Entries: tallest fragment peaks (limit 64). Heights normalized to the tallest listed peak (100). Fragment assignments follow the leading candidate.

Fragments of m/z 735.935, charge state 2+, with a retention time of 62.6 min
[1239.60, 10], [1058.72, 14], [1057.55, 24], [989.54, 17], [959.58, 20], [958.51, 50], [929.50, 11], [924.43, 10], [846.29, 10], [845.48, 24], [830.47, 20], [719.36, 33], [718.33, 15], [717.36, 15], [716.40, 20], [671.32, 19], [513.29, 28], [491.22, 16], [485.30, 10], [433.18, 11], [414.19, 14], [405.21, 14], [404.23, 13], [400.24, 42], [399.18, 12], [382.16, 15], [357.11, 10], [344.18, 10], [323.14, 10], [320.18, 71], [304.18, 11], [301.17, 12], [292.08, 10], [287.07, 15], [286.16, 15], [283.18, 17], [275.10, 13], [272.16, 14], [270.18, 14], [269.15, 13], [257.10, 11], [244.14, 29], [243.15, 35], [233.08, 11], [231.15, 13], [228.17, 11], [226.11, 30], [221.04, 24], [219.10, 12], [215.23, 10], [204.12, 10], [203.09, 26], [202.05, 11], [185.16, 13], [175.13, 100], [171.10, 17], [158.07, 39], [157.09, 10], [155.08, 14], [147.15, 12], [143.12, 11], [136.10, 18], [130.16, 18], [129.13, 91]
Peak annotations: 129.13 [y1-18], 958.51 [y8], 513.29 [b5], 845.48 [y7], 1057.55 [y9], 959.58 [y8 M+1], 716.40 [y6], 171.10 [b2], 286.16 [b3], 1058.72 [y9 M+1], 414.19 [b4], 147.15 [y1], 143.12 [a2], 924.43 [b9-17], 846.29 [y7 M+1], 485.30 [a5]
Candidate peptides: {"LGDKVLEVSNLRK": "99%"}
Mods: none | Chemical formula: C64H115N19O20 | Cleavages seen: 7 of 12 | Protein: Energy-dependent translational throttle protein EttA (ettA, P0A9W4) | Protein's organism: Escherichia coli | Measured neutral mass: 1469.855 Da

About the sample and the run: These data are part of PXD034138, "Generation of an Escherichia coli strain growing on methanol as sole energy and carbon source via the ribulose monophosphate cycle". This sample is of Escherichia coli origin. Sample conditions: material: cells. Digestion enzyme: trypsin. Data acquired on Orbitrap Fusion Lumos. Fragment m/z values are accurate only to about 0.5.